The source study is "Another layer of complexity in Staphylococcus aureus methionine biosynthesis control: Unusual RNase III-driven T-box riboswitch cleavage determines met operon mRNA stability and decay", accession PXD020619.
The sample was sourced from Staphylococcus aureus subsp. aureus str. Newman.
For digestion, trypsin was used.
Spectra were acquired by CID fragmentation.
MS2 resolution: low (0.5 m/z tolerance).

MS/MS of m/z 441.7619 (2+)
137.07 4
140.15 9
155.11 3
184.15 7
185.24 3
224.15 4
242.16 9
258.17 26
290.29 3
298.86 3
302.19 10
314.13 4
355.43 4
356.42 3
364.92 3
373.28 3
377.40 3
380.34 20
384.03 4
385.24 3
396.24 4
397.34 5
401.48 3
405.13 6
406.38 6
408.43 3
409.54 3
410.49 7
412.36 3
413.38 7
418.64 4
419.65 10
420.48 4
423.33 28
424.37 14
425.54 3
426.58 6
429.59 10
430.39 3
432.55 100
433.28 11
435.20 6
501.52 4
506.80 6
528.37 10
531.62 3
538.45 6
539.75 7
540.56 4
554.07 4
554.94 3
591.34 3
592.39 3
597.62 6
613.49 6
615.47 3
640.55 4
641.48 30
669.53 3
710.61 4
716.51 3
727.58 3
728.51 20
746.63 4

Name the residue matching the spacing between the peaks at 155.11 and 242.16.
The step is 87.05; serine (S) has residue mass 87.03 and matches it.

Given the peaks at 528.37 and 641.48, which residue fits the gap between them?
The separation is 113.11, consistent with leucine or isoleucine (L/I) at residue mass 113.08.

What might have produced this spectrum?
- R(+10.01)TPYLSK(+8.01), 99%

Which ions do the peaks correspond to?
155.11 = y1 | 242.16 = y2 | 355.43 = y3 | 432.55 = parent-H2O++ | 528.37 = b4 | 615.47 = y5 | 641.48 = b5 | 716.51 = y6 | 728.51 = b6

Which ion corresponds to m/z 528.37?
It is b4 at m/z 528.37: the first 4 residues (RTPY), charge 1+.

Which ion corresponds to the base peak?
m/z 432.55 represents parent-H2O++, namely the whole peptide after loss of water.